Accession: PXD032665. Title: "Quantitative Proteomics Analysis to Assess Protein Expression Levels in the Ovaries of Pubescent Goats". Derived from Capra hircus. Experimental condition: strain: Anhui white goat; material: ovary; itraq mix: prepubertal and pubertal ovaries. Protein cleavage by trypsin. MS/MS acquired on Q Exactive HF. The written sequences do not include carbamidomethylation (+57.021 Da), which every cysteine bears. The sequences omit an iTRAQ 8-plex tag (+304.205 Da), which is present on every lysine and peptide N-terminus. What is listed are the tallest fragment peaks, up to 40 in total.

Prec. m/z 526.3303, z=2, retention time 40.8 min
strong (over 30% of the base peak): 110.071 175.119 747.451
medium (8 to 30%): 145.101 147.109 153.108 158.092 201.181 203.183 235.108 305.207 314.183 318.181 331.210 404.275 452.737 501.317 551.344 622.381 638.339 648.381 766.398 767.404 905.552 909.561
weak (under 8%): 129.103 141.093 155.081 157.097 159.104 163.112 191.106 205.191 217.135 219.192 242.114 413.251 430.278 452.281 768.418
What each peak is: y(1) +R (175.119), y(3) +GV (331.210), y(4) +V (430.278), y(5) +A (501.317), y(6) +F (648.381), b(1) +V (404.275), b(2) +F (551.344), b(3) +A (622.381), y(1)-17 (158.092), y(3)-17 (314.183), y(4)-17 (413.251), internal-FAV (318.181)
Top candidate: VFAVGVR
Certainty: high, 99%
PTMs: only the fixed ones
Monoisotopic mass: 1050.6493 Da
Error: -3.1 ppm
Matched intensity: 28%
Cleavages seen: 5 of 6
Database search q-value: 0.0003
Measured neutral mass: 1050.646 Da
Residues the ladder does not order: G5-V6